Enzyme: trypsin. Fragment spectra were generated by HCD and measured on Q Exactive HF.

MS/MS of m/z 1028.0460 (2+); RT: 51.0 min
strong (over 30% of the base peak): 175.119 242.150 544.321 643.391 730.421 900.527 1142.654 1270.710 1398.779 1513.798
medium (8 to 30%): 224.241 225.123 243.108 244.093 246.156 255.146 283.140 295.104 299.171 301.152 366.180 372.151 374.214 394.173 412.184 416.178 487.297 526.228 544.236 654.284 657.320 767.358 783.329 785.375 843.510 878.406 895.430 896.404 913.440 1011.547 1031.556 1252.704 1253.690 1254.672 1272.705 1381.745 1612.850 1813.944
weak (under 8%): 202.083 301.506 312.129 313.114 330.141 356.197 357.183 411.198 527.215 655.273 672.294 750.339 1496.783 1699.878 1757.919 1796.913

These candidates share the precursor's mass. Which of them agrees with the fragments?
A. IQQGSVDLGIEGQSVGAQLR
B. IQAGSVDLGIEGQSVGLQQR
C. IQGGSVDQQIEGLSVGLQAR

C, which is IQGGSVDQQIEGLSVGLQAR.

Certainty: 99%
Explained peaks: 175.119 = y1 | 202.083 = internal GGS | 225.123 = b2-NH3 | 242.150 = b2 | 243.108 = internal QGG | 244.093 = internal DQ | 246.156 = y2 | 299.171 = b3 | 301.152 = internal GGSV | 330.141 = internal QGGS | 356.197 = b4 | 357.183 = y3-NH3 | 372.151 = internal DQQ | 374.214 = y3 | 487.297 = y4 | 544.321 = y5 | 643.391 = y6 | 657.320 = b7 | 730.421 = y7 | 767.358 = b8-H2O | 785.375 = b8 | 843.510 = y8 | 895.430 = b9-H2O | 896.404 = b9-NH3 | 900.527 = y9 | 913.440 = b9 | 1011.547 = y10-H2O | 1142.654 = y11 | 1252.704 = y12-H2O | 1253.690 = y12-NH3 | 1270.710 = y12 | 1381.745 = y13-NH3 | 1398.779 = y13 | 1496.783 = y14-NH3 | 1513.798 = y14 | 1612.850 = y15 | 1699.878 = y16 | 1796.913 = y18-NH3 | 1813.944 = y18